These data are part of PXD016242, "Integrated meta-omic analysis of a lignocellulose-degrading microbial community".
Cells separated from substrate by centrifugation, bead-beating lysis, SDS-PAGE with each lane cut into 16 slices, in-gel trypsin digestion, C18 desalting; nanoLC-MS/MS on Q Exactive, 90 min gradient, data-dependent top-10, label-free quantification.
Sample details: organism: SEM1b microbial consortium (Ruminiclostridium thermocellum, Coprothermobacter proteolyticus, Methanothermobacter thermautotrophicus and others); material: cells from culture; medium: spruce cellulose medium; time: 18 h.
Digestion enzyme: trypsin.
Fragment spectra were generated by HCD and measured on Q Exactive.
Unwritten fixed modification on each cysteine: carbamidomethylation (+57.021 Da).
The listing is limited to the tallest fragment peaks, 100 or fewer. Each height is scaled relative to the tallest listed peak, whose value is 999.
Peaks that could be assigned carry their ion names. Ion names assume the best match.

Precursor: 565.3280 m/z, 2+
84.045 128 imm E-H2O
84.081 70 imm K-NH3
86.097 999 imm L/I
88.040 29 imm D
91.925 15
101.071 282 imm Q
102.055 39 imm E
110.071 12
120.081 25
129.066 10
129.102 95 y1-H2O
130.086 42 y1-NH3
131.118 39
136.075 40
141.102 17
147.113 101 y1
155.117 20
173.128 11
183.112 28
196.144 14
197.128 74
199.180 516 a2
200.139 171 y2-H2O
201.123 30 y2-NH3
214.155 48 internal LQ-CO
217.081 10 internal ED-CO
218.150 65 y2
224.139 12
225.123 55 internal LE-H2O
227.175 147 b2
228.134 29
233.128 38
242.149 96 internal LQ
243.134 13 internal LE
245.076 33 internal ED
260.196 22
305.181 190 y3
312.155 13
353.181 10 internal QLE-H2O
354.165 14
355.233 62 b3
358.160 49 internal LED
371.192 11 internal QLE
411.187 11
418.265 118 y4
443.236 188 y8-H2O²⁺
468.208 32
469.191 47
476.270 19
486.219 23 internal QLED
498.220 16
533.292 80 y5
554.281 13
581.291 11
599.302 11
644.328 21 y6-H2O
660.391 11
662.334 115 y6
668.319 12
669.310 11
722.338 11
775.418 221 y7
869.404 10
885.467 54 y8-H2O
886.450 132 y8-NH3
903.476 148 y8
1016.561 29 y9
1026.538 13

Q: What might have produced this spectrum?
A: LLQLEDISAK
Reliability: firm, 99%

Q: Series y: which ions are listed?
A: y1, y2, y3, y4, y5, y6, y7, y8 and y9.

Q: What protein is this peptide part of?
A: Bifunctional purine biosynthesis protein PurH (purH, A3DEU9, Acetivibrio thermocellus), residues 350 to 359.

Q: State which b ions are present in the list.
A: b2 and b3.